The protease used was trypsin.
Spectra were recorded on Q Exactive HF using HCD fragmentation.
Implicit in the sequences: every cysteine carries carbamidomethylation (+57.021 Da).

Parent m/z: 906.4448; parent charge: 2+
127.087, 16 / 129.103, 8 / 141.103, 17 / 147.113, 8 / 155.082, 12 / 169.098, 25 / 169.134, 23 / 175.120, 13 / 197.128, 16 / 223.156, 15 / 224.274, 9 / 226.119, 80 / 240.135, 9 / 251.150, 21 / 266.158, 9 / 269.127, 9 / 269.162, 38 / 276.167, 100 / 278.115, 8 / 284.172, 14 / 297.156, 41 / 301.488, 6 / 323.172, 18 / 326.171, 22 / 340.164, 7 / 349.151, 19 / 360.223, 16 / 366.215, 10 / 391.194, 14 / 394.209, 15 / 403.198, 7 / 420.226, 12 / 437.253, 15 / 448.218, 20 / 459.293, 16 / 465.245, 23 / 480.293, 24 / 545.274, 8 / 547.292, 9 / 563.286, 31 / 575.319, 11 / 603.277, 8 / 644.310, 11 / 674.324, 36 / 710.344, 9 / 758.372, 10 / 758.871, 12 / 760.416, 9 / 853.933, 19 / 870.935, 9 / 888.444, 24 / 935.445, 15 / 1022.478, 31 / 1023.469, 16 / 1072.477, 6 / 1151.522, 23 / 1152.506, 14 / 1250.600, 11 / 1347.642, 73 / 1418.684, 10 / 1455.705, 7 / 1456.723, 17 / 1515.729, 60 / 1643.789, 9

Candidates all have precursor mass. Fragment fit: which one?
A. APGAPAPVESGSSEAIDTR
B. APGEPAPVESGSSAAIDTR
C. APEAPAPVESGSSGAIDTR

A

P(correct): 0.99
Ion assignments:
- y1, 175.120
- y2, 276.167
- y3, 391.194
- y5, 575.319
- y9, 935.445
- y10, 1022.478
- y11, 1151.522
- y12, 1250.600
- y13, 1347.642
- y13++, 674.324
- y14, 1418.684
- y15, 1515.729
- y15++, 758.372
- y17, 1643.789
- y18++, 870.935
- b2, 169.098
- b3, 226.119
- b4, 297.156
- b5, 394.209
- b6, 465.245
- a2, 141.103
- a4, 269.162
- a5, 366.215
- a6, 437.253
- int PG-CO, 127.087
- int PG, 155.082
- int PV-CO, 169.134
- int PV, 197.128
- int APA, 240.135
- int PGAP, 323.172
- int PVE, 326.171
- y15++ iso1, 758.871